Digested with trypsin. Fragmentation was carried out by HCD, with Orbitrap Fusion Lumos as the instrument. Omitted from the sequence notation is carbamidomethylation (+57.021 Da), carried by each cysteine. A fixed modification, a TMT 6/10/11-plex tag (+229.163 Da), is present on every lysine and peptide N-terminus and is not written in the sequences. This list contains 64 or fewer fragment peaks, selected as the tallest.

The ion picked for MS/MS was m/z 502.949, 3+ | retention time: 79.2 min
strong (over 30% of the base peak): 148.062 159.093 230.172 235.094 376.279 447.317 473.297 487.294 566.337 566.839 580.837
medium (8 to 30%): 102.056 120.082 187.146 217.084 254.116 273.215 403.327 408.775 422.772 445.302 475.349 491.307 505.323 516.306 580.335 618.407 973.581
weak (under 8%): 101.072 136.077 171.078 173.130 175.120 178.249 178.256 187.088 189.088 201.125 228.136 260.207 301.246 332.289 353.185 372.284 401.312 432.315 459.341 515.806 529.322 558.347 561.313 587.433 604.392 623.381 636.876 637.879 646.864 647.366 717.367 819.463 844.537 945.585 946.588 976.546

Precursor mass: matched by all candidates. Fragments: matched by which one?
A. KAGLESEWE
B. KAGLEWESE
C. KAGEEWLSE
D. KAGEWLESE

Answer: C, KAGEEWLSE.

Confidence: almost certain
Fragment assignments: y1 = 148.06; y2 = 235.09; b1 = 587.43; b4 = 844.54; b4^2+ = 422.77; b5 = 973.58; b5^2+ = 487.29; b6^2+ = 580.34; b7^2+ = 636.88; y2-H2O = 217.08; a5 = 945.59; E immonium = 102.06; W immonium = 159.09; cleaved tag = 230.17; b6^2+ isotope = 580.84; a5 isotope = 946.59